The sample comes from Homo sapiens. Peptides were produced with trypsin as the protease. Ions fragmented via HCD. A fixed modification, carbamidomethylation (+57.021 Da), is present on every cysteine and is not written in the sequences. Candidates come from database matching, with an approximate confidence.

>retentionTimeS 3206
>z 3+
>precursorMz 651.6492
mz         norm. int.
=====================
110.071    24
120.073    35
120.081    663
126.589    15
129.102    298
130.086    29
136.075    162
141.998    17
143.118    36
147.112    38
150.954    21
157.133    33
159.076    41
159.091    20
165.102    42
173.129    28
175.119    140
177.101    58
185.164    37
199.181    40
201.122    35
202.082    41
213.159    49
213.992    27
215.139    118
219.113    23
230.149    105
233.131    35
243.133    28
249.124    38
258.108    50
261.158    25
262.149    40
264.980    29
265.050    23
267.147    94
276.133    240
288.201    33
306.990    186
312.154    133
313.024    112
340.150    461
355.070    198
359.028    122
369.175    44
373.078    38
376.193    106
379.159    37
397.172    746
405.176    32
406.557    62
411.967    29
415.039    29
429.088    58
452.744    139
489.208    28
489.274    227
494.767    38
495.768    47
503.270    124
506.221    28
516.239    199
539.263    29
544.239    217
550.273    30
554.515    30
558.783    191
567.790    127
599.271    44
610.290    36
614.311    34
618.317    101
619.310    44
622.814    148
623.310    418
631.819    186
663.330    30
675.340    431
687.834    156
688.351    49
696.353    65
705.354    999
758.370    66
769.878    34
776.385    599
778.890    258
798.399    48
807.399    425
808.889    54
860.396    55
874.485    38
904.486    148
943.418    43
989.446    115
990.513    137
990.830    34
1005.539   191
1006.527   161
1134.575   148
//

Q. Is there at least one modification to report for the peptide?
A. Yes, it carries cyclisation to pyroglutamate on the N-terminus.

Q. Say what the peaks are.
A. immonium F (120.081) | int. TG (159.076) | y(1)+ (175.119) | int. NS (202.082) | int. EL-CO (215.139) | int. TK (230.149) | int. EL (243.133) | int. QE (258.108) | y(2)+ (262.149) | int. FQ (276.133) | a(3)+ (312.154) | b(3)+ (340.150) | a(4)+ (369.175) | y(3)+ (376.193) | b(4)-H2O+ (379.159) | b(4)+ (397.172) | int. FQE (405.176) | y(8)++ (452.744) | y(4)+ (489.274) | y(9)++ (503.270) | int. FQET (506.221) | b(5)+ (544.239) | y(10)-H2O++ (558.783) | y(10)++ (567.790) | y(5)+ (618.317) | y(11)-H2O++ (622.814) | y(11)-NH3++ (623.310) | y(11)++ (631.819) | y(6)+ (675.340) | y(12)-H2O++ (696.353) | y(12)++ (705.354) | y(7)-H2O+ (758.370) | y(13)-H2O++ (769.878) | y(7)+ (776.385) | y(13)++ (778.890) | y(14)-H2O++ (798.399) | y(14)++ (807.399) | y(8)+ (904.486) | y(9)+ (1005.539) | y(10)+ (1134.575)

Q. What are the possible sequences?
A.
1) (-17.03)-QDLGFFQETKTGELNSR - 99%

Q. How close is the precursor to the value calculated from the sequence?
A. The deviation from the calculated m/z of 651.6498 is -0.9 ppm.

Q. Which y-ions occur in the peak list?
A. y1, y2, y3, y4, y5, y6, y7, y8, y9, y10, y11, y12, y13 and y14.